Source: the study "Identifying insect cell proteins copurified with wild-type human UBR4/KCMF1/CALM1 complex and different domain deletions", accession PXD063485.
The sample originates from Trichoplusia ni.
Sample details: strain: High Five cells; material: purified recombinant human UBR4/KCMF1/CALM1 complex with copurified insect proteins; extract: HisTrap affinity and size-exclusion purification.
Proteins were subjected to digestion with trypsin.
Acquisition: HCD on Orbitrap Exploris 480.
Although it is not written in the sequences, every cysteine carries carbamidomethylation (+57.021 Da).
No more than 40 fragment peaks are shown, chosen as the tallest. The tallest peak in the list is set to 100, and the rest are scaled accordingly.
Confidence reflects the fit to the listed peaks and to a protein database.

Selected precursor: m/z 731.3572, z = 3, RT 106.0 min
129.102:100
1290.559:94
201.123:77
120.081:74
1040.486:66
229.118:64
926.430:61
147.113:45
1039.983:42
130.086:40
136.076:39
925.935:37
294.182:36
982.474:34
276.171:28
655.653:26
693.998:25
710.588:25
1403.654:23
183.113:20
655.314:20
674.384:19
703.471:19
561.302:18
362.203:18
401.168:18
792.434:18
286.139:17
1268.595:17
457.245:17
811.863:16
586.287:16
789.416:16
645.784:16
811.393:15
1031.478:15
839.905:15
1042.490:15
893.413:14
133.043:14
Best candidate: IDLGDFKLPENLNDEYFK and a sodium ion in place of a proton (+21.982 Da), position not fixed by the fragments
Estimated confidence: 0.90
Observed mass: 2191.050 Da
Peaks accounted for:
m/z 120.081: F immonium
m/z 129.102: y1-18
m/z 130.086: y1-17
m/z 136.076: Y immonium
m/z 147.113: y1
m/z 201.123: a2
m/z 229.118: b2
m/z 276.171: y2-18
m/z 286.139: internal-DLG
m/z 294.182: y2
m/z 401.168: internal-DLGD
m/z 457.245: y3
m/z 586.287: y4
m/z 645.784: y10(2+)
m/z 655.314: y16(3+)
m/z 655.653: y16(3+)+i
m/z 789.416: b7
m/z 839.905: y13(2+)
m/z 925.935: y15(2+)
m/z 926.430: y15(2+)+i
m/z 982.474: y16(2+)
m/z 1031.478: y17-17(2+)
m/z 1039.983: y17(2+)
m/z 1040.486: y17(2+)+i
m/z 1042.490: y8
m/z 1290.559: y10
m/z 1403.654: y11